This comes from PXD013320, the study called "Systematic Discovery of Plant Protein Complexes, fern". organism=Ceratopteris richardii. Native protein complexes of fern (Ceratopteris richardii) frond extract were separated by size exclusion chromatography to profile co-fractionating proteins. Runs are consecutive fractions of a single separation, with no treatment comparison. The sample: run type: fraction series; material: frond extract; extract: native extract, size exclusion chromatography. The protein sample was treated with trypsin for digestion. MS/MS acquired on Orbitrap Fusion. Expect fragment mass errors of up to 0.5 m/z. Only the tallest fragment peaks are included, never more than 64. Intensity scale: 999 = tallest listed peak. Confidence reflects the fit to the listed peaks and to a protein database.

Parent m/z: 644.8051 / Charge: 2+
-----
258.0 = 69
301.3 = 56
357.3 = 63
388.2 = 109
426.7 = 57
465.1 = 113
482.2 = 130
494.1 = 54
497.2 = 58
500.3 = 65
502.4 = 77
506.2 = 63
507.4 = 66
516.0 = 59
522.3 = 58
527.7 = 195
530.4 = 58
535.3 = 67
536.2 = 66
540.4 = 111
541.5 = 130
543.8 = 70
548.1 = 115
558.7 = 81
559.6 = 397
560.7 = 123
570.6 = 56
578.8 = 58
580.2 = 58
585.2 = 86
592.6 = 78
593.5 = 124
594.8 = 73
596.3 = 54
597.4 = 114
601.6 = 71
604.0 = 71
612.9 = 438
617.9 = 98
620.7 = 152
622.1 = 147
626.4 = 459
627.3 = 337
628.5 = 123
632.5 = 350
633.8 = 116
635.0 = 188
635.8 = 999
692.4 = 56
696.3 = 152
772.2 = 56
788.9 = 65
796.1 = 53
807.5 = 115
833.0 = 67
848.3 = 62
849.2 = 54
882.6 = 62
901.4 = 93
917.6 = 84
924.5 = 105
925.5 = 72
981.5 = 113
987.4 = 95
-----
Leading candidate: LGHGEVVDGM[+15.9949]MK, fair; else LGHGEVVDGMM[+15.9949]K, speculative
The fragments leave the site open.
Peak assignments under the best match:
mz,ion
482.2,y4
494.1,b5
559.6,y10^2
580.2,y5-NH3
593.5,b6
597.4,y5
635.8,p-H2O^2
692.4,b7
696.3,y6
807.5,b8
924.5,y8
925.5,y8 iso1
981.5,y9